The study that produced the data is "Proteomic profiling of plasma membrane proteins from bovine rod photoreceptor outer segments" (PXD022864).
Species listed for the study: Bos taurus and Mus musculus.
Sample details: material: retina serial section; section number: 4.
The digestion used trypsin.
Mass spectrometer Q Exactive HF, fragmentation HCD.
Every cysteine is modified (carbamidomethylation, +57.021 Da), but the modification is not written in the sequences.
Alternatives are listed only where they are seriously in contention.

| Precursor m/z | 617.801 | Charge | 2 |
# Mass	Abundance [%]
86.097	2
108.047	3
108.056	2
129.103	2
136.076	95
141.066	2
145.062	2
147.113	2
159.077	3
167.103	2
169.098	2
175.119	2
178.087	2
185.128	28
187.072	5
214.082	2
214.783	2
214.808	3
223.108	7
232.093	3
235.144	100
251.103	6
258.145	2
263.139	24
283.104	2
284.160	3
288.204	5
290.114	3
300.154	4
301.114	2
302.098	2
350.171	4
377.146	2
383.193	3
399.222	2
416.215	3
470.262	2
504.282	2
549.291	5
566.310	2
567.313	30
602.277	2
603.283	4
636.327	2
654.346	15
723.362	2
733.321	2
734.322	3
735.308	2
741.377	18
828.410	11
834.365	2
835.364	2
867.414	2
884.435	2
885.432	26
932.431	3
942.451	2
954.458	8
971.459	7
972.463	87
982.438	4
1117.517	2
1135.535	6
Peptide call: VYSGSSSPAVDR(+10.01)
Confidence in the match: 99%
Modified residues: a heavy SILAC label on R12
Calculated mass: 1233.5865 Da
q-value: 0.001
Protein: Retinal-specific phospholipid-transporting ATPase ABCA4 (Abca4, O35600)
Protein positions: 1945-1956
Species: Mus musculus
Measured neutral mass: 1233.587 Da
Order not fixed by the main ion series: none
Peak assignments: {"y1": 185.13, "y2": 300.15, "y3": 399.22, "y4": 470.26, "y5": 567.31, "y6": 654.35, "y7": 741.38, "y8": 828.41, "y9": 885.43, "y10": 972.46, "y11": 1135.54, "b2": 263.14, "b3": 350.17, "y7-H2O": 723.36, "y9-H2O": 867.41, "y10-H2O": 954.46, "y11-H2O": 1117.52, "a2": 235.14, "int. SG": 145.06, "int. PA": 169.10, "int. SGS-H2O": 214.08, "int. YS-CO": 223.11, "int. SGS": 232.09, "int. YS": 251.10, "int. PAVD": 383.19, "immonium Y": 136.08}